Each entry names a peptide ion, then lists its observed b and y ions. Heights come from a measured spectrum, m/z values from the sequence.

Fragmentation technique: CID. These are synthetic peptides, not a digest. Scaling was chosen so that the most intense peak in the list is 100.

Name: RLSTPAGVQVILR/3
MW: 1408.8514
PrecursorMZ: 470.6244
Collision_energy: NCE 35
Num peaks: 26
175.119 6 y1
250.681 2 y4++
278.166 4 b5++
288.203 16 y2
313.685 4 b6++
314.711 17 y5++
342.195 11 b7++
364.245 7 y6++
391.730 100 b8++
392.756 9 y7++
401.287 44 y3
455.759 20 b9++
458.272 5 b4
476.801 1 y9++
500.355 45 y4
505.293 74 b10++
561.835 22 b11++
618.377 21 b12++
626.362 13 b6
627.382 3 y12++
628.414 64 y5
683.383 29 b7
727.482 2 y6
782.452 16 b8
784.504 6 y7
910.510 4 b9

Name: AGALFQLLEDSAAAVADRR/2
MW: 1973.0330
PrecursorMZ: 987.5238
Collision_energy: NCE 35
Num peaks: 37
313.187 13 b4
331.220 35 y2
446.247 1 y3
458.752 5 y9++
460.255 6 b5
516.265 3 y10++
517.284 3 y4
580.786 1 y11++
588.314 9 b6
616.353 4 y5
637.328 3 y12++
687.390 4 y6
693.870 5 y13++
701.398 16 b7
758.427 6 y7
814.482 18 b8
829.464 4 y8
831.434 12 y15++
887.976 4 y16++
900.468 14 b18++
916.496 100 y9
923.495 13 y17++
943.525 19 b9
952.005 5 y18++
1031.523 13 y10
1058.552 33 b10
1145.584 6 b11
1160.565 4 y11
1216.621 5 b12
1273.650 5 y12
1287.658 6 b13
1358.695 9 b14
1386.734 3 y13
1457.763 8 b15
1528.801 3 b16
1643.828 6 b17
1799.929 9 b18

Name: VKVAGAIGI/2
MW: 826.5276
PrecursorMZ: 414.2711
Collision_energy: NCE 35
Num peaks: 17
132.102 7 y1
189.123 51 y2
228.171 23 b2
302.207 34 y3
320.213 1 b7++
327.239 23 b3
348.724 8 b8++
373.245 5 y4
398.276 52 b4
430.266 39 y5
455.298 8 b5
501.303 13 y6
526.335 38 b6
600.372 40 y7
639.419 100 b7
696.440 36 b8
728.466 5 y8

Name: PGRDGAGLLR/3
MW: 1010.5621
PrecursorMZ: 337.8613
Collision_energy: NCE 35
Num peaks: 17
156.095 2 b3++
175.119 4 y1
201.147 2 y3++
213.608 17 b4++
242.119 2 b5++
277.638 6 b6++
288.203 20 y2
306.148 2 b7++
311.183 1 b3
362.690 3 b8++
401.287 5 y3
429.251 3 y8++
458.309 100 y4
483.231 1 b5
554.268 3 b6
586.367 7 y6
611.290 3 b7

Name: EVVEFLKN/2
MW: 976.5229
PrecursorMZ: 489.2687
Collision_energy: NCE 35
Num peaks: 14
229.118 45 b2
261.156 78 y2
325.679 3 y5++
328.187 6 b3
374.240 60 y3
375.213 58 y6++
457.229 39 b4
521.308 100 y4
604.298 11 b5
650.351 77 y5
717.382 29 b6
749.419 49 y6
845.477 35 b7
848.488 4 y7